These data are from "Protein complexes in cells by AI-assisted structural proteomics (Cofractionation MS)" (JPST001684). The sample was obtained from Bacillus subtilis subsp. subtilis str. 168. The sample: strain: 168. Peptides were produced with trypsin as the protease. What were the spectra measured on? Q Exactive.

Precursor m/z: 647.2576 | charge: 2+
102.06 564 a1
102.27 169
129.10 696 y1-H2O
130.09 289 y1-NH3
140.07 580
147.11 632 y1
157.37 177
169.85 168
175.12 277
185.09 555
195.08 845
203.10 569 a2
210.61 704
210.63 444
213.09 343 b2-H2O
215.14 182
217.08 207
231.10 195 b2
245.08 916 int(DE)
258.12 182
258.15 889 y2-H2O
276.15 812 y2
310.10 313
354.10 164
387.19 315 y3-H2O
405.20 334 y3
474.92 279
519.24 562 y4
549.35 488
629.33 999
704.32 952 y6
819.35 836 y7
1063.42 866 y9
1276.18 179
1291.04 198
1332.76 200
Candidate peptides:
* ETDEDGQNEEK - 0.99
PTMs: none
Molecular formula: C49H76N14O27
Matched intensity: 57%
Backbone bonds with an ion: 7 of 10
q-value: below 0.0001
Residues the ladder does not order: E1-T2, D3-E4, G6-Q7